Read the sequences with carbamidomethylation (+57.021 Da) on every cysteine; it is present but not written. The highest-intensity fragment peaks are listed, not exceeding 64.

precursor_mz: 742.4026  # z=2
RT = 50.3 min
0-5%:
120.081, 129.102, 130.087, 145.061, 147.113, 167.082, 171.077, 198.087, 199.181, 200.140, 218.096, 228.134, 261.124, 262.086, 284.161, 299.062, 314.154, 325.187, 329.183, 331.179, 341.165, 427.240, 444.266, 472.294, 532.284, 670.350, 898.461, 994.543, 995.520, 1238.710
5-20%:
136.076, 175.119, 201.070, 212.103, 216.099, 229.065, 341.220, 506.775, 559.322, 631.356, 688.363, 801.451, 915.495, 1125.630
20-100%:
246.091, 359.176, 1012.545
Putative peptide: MNLLPNIESPVTR
How sure: almost certain
Monoisotopic mass: 1482.7864 Da
Error: +2.8 ppm
Matched intensity: 85%
Backbone bonds with an ion: 9 of 12
Protein match: 26S proteasome regulatory subunit 6A (PSMC3, P17980)
Residues: 1-13
Measured neutral mass: 1482.791 Da
Order not shown by the fragments: M1-N2, P10-T12
Marked peaks: y1+ at 175.12, internal-NL-CO at 200.14, internal-PN at 212.10, a2+ at 218.10, internal-NL at 228.13, b2-NH3+ at 229.07, b2+ at 246.09, internal-SPV at 284.16, internal-LPN at 325.19, a3+ at 331.18, b3-H2O+ at 341.17, internal-NLL at 341.22, b3+ at 359.18, y4+ at 472.29, y9++ at 506.78, y5+ at 559.32, y6-H2O+ at 670.35, y6+ at 688.36, y7+ at 801.45, y8-NH3+ at 898.46, y8+ at 915.50, y9-H2O+ at 994.54, y9-NH3+ at 995.52, y9+ at 1012.55, y10+ at 1125.63, y11+ at 1238.71

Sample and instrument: The biological material was derived from Homo sapiens. Cleavage enzyme: trypsin. The method of fragmentation was HCD.